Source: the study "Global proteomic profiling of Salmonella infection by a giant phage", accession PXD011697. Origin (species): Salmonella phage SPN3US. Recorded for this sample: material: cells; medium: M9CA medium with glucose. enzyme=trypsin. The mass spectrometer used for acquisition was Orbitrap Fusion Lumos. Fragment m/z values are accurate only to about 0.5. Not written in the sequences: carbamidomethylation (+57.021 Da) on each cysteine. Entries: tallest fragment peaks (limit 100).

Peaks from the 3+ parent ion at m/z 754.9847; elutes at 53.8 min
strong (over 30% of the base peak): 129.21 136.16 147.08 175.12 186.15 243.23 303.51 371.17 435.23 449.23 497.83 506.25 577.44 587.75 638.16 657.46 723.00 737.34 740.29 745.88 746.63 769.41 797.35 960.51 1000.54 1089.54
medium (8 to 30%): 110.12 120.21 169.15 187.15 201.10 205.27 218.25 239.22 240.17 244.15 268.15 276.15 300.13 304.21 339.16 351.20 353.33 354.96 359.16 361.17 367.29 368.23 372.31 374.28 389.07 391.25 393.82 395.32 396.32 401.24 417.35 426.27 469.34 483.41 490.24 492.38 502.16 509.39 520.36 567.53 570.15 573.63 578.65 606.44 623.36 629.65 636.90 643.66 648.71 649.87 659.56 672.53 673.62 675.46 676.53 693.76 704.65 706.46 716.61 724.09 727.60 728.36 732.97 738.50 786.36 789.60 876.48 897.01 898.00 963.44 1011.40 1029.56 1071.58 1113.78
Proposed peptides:
* HTHDDYQNYEYGYSVSER [0.99]
Modifications: none
Molecular formula: C98H131N27O36
Precursor error: +3.2 ppm
Bond coverage: 13 of 17
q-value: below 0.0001
Interpreted peaks: [(110.12, "H immonium"), (120.21, "b2++"), (136.16, "Y immonium"), (175.12, "y1"), (239.22, "b2"), (304.21, "y2"), (391.25, "y3"), (435.23, "b10+++"), (449.23, "b7++"), (490.24, "y4"), (506.25, "b8++"), (577.44, "y5"), (587.75, "b9++"), (740.29, "y6"), (769.41, "b6"), (797.35, "y7"), (960.51, "y8"), (1011.40, "b8"), (1089.54, "y9")]